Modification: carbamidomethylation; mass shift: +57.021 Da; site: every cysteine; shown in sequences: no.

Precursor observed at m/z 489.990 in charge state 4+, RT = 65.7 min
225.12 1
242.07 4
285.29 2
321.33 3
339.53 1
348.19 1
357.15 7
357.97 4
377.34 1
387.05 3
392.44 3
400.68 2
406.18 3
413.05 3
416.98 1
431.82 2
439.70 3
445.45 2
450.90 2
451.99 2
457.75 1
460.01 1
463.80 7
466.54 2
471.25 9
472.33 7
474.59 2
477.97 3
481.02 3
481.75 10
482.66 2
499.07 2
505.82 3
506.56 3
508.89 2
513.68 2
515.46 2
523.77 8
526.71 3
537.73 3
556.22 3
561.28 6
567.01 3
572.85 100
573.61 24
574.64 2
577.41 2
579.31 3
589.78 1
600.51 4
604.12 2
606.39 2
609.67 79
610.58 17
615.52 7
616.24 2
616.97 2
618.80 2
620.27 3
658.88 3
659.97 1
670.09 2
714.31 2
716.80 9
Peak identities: nothing assigned
Match: none found
Neutral mass: 1955.931 Da

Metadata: Sample from Homo sapiens. Recorded for this sample: strain: HEK293T; material: Flag-immunopurified G6PD from cells; genotype: G6PD site-specific acetyl-lysine K408; extract: in-gel trypsin digest of G6PD band. The enzyme used for digestion was trypsin. Note that the data were acquired on LTQ Orbitrap with CID fragmentation. Expect fragment mass errors of up to 0.5 m/z.